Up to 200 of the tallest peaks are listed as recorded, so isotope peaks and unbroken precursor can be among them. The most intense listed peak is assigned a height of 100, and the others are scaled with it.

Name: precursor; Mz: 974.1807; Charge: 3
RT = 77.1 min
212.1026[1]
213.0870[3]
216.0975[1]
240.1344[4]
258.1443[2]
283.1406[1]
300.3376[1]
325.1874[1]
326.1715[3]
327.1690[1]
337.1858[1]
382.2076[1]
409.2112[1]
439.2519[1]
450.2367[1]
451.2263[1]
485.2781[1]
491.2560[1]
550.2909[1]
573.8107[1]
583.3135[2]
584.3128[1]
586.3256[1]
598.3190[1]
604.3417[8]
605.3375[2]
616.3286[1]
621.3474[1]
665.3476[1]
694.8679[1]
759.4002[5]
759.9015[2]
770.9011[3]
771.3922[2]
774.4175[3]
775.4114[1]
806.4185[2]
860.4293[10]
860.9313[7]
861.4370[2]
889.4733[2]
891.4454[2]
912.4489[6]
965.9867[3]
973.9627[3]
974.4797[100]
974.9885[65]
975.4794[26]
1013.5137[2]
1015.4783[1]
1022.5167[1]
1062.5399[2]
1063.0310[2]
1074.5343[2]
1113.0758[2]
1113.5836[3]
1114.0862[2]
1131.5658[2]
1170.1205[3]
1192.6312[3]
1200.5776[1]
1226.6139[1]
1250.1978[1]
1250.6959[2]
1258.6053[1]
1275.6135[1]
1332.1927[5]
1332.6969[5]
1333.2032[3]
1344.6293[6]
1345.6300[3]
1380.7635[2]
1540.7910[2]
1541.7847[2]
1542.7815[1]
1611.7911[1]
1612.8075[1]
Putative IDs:
* KEPDILTVENGIAPNHGLTFPLNSCLK [0.90]
Formula: C130H210N34O40S
Calculated mass: 2919.5164 Da
Mass error: +1.3 ppm
Intensity explained: 18%
Bonds covered: 11 of 26
Protein: RNA-binding region-containing protein 3 (Rnpc3, Q3UZ01)
Residues: 132-158
Protein's organism: Mus musculus
Residues whose order the peaks leave open: K1-E2, P3-I5, V8-I12, P14-N15, G17-L18, T19-F20, P21-N23, S24-K27
Peak assignments:
240.13: b2-18
258.14: b2
283.14: int APN
325.19: int PLN
326.17: int PDI
337.19: b3-18
439.25: int PDIL
450.24: y4
583.31: b5
584.31: b5 M+1
665.35: y12^2
770.90: y14^2
774.42: y7
806.42: y15^2
1022.52: y9
1062.54: y20^2
1113.08: y21^2
1113.58: y21^2 M+1
1114.09: y21^2 M+2
1170.12: b22-18^2
1192.63: y11
1332.19: y25^2
1332.70: y25^2 M+1
1333.20: y25^2 M+2
1380.76: b13
1540.79: y14
1541.78: y14 M+1
1542.78: y14 M+2

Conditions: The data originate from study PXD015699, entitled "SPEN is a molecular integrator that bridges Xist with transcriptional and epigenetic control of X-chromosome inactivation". The sample was sourced from Mus musculus. Sample conditions: material: nuclear extract; extract: GFP-trap immunoprecipitate. The proteins underwent trypsin digestion. Precursors were fragmented using HCD; instrument: Q Exactive HF-X.